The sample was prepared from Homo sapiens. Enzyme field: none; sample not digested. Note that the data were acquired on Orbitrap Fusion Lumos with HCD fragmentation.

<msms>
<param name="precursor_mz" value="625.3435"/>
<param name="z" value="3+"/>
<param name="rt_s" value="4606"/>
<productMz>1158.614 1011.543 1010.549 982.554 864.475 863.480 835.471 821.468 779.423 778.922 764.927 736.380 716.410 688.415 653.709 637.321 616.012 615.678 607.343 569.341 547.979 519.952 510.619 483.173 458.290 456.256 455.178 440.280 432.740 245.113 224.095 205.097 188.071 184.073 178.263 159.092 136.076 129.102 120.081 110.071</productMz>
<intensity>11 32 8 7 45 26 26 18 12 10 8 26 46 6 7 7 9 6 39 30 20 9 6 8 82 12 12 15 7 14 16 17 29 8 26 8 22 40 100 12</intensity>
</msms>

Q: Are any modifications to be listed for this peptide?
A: No.

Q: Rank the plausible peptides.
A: IRGEIFFFKDRFIW (prob. 0.99)

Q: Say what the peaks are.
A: {"120.081": "F immonium", "716.410": "b6", "864.475": "y6", "1011.543": "y7", "569.341": "b5", "736.380": "y5", "863.480": "b7", "835.471": "b13^2", "205.097": "y1", "456.256": "b4", "779.423": "b12^2 isotope", "1158.614": "y8", "778.922": "b12^2", "159.092": "W immonium", "1010.549": "b8", "982.554": "a8", "432.740": "y6^2", "688.415": "a6"}

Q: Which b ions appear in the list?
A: b4, b5, b6, b7, b8, b12 and b13.

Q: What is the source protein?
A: 72 kDa type IV collagenase (MMP2, P08253), residues 481 to 494.